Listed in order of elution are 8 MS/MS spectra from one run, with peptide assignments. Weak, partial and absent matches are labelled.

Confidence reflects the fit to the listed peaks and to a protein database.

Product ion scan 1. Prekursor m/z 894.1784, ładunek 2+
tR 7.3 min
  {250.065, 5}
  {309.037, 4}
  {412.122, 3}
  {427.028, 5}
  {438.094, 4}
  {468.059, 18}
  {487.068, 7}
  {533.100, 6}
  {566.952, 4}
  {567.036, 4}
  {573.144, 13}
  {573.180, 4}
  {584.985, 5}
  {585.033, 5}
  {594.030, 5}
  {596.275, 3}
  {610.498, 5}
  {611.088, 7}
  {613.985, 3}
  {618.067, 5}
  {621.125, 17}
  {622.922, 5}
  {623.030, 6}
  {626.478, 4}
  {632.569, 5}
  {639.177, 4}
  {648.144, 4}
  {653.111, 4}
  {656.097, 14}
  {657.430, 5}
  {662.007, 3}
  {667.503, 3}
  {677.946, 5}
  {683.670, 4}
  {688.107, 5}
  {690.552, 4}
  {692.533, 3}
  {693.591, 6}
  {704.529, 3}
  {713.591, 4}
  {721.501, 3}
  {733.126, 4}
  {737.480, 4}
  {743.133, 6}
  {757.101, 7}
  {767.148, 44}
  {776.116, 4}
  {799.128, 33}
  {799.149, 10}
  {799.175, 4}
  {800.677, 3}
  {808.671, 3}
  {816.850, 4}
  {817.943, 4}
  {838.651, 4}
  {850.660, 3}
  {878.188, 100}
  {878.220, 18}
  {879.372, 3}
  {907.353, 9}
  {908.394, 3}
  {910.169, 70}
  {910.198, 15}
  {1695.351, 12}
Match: unidentified

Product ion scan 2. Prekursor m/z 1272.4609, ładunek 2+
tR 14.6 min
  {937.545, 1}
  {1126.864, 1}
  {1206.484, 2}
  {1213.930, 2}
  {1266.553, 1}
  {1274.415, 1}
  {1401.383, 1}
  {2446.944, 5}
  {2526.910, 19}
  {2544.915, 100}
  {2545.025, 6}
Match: unidentified

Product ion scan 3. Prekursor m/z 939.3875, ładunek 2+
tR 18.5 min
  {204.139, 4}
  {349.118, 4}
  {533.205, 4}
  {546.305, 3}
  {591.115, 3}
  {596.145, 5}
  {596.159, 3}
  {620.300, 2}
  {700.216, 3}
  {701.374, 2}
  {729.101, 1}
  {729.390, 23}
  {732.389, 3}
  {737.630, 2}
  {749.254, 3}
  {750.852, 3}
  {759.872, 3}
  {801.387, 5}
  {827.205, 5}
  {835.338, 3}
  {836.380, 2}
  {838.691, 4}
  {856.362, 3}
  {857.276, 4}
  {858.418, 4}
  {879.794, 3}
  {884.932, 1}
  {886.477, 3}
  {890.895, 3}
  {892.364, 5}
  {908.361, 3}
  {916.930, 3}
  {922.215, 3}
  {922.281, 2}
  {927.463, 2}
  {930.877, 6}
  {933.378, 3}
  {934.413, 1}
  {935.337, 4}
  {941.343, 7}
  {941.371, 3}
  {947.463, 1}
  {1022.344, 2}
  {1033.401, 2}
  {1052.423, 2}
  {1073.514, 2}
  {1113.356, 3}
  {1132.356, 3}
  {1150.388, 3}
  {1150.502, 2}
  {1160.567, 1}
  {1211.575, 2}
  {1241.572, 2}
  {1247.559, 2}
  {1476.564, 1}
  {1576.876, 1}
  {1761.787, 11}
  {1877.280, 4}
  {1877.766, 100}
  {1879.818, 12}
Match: C(+57.02)TST(+79.97)TSSQSEPSEQLR, probability 30%; alternatively C(+57.02)TSTT(+79.97)SSQSEPSEQLR, probability 30%; alternatively C(+57.02)TSTTS(+79.97)SQSEPSEQLR, probability 25%; alternatively another sequence or form, probability 15%
Localization is not certain.
Matched peaks, taking the likeliest candidate: precursor (1877.766), y6 (729.390), precursor-NH3(2+) (930.877), y7 (858.418), b5-H3PO4 (533.205), b3 (349.118), b8-H3PO4 (835.338), b10-NH3 (1132.356), y9 (1073.514), y8-H2O (927.463), y10 (1160.567)

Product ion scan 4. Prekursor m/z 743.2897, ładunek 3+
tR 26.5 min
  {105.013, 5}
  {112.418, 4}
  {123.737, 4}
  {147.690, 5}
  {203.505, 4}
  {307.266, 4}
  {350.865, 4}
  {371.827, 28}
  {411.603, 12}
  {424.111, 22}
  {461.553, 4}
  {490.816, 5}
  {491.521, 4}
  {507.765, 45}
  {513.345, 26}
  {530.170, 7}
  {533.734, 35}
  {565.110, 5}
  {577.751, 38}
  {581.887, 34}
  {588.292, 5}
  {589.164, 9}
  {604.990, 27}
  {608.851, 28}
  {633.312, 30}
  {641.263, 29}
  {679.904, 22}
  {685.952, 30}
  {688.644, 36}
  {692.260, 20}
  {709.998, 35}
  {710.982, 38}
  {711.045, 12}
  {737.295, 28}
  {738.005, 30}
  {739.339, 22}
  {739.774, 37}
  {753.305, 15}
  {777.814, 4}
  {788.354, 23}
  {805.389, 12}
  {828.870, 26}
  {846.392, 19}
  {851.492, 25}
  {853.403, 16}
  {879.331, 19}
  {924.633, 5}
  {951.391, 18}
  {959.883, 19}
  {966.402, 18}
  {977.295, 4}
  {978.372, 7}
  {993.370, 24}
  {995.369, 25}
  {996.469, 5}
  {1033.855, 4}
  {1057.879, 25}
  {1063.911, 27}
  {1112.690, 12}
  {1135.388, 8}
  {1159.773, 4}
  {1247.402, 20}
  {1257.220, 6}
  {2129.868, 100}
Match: no confident match

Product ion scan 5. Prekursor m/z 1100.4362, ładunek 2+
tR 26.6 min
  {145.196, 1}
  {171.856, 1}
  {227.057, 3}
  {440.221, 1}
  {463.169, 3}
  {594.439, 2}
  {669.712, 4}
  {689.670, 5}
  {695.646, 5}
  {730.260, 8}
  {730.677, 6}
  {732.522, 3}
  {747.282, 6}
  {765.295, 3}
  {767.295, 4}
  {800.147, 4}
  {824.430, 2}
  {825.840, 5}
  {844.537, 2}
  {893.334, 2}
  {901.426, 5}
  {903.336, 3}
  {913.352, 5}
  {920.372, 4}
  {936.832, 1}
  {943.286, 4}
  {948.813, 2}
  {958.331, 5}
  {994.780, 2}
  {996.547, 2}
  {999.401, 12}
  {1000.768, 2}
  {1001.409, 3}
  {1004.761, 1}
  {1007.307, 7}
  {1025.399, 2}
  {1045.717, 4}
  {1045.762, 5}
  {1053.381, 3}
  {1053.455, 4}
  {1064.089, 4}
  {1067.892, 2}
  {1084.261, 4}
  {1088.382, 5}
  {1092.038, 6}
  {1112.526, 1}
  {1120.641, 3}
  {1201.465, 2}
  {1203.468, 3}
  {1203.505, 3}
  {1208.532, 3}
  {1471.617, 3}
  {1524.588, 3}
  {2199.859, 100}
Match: TASDTDSSYC(+57.02)IPTAGM(+15.99)S(+79.97)PSR, probability 65%; alternatively TASDTDSSYC(+57.02)IPTAGM(+15.99)SPS(+79.97)R, probability 25%
Localization is not certain.
Protein match: GRB2-associated-binding protein 1 (GAB1, Q13480)
Matched peaks, taking the likeliest candidate: precursor (2199.859), y9 (999.401), y6 (730.260), b8-H2O (747.282), b10 (1088.382), y16(2+) (913.352), y9-H3PO4 (901.426), b8 (765.295), b11 (1201.465)

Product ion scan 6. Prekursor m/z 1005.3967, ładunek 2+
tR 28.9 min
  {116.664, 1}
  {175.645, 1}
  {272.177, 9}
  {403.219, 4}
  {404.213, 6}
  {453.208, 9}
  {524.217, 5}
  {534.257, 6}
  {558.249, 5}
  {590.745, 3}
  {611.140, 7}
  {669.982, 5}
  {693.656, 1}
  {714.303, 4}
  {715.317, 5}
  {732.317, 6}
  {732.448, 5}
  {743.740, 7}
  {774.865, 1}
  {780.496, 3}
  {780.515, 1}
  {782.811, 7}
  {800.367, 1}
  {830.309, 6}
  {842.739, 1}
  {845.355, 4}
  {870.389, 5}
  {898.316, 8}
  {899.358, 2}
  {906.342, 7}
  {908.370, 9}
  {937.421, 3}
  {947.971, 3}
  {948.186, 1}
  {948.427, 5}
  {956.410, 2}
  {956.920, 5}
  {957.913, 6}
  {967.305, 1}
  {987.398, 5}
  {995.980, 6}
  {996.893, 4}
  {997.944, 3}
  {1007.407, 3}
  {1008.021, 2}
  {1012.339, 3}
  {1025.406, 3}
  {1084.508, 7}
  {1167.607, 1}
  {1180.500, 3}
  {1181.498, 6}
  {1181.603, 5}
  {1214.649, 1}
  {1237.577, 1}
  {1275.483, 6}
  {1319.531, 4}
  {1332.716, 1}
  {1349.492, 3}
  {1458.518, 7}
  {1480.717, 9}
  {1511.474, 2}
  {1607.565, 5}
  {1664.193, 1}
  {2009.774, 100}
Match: S(+79.97)LNSSSSSPPSS(+79.97)PTMMPR, probability 35%; alternatively SLNSSSSS(+79.97)PPSS(+79.97)PTMMPR, probability 10%; alternatively SLNS(+79.97)SSSSPPSS(+79.97)PTMMPR, probability 10%; alternatively SLNSSS(+79.97)SSPPSS(+79.97)PTMMPR, probability 5%; alternatively another sequence or form, probability 40%
Localization is not certain.
Matched peaks, taking the likeliest candidate: y2 (272.177), b14-H2O (1458.518), b8-H3PO4 (732.317), y4 (534.257), b8 (830.309), b6-H3PO4 (558.249), b15 (1607.565), y6-NH3 (715.317), y3 (403.219), precursor-NH3(2+) (996.893), y10 (1180.500), y10(2+) (590.745), y7 (899.358), precursor-H3PO4(2+) (956.410)

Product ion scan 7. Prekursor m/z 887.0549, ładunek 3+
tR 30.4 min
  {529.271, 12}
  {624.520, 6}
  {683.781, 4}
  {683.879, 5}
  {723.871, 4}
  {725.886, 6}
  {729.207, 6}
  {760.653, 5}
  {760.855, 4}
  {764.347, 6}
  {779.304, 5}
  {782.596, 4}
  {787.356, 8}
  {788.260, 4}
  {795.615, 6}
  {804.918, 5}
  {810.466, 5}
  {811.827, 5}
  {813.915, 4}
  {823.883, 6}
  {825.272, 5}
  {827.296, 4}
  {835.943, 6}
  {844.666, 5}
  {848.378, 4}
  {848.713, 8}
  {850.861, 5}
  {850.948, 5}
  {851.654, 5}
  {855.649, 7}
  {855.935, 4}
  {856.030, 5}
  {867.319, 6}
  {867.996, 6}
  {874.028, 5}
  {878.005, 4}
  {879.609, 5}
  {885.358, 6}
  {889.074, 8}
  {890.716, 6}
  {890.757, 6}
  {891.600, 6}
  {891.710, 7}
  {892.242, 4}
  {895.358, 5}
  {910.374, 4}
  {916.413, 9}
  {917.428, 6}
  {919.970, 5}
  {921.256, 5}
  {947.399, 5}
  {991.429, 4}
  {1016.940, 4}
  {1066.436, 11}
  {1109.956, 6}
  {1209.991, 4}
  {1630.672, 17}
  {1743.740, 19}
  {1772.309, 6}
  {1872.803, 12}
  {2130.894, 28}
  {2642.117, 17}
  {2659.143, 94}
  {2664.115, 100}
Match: LES(+79.97)TARPSESSEEFLEEEPEQR, probability 15%; alternatively LESTARPS(+79.97)ESSEEFLEEEPEQR, probability 15%; alternatively LESTARPSESS(+79.97)EEFLEEEPEQR, probability 10%; alternatively LESTARPSES(+79.97)SEEFLEEEPEQR, probability 10%; alternatively another sequence or form, probability 50%
Localization is not certain.
Matched peaks, taking the likeliest candidate: precursor (2659.143), b18 (2130.894), b15 (1743.740), b14 (1630.672), y4 (529.271), b16 (1872.803), y7 (916.413), y6 (787.356), b18-H3PO4(2+) (1016.940)

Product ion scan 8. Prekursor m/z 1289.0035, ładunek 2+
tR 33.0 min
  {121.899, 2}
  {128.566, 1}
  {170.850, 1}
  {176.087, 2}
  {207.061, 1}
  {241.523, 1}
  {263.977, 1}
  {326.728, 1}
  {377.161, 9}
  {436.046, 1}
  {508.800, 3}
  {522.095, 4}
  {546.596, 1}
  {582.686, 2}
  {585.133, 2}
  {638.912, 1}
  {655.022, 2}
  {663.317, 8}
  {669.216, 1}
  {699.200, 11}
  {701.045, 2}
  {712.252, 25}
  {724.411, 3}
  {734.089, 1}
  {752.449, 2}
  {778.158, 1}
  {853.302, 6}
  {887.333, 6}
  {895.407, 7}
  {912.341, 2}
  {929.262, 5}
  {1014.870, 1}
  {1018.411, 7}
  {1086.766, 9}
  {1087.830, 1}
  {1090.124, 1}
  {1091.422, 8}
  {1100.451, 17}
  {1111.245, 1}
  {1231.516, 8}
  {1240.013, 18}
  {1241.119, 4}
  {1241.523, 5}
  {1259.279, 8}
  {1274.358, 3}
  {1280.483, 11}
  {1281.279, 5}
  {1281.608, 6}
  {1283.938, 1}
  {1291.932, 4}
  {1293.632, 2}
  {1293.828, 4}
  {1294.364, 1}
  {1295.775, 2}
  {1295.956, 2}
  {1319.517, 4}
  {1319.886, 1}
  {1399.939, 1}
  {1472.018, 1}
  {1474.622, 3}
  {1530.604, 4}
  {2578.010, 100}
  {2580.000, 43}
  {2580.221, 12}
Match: SDTEIC(+57.02)NAAEC(+57.02)EPLNC(+57.02)ELS(+79.97)ER, probability 40%; alternatively another sequence or form, probability 60%
Matched peaks: precursor-H3PO4(2+) (1240.013), y8 (1100.451), precursor-NH3(2+) (1280.483), b10 (1091.422)

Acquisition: The sample was sourced from Homo sapiens. Experimental condition: strain: HEK293T; material: cell lysate; extract: TiO2 phosphopeptide enrichment. Enzymatic digestion was performed using trypsin.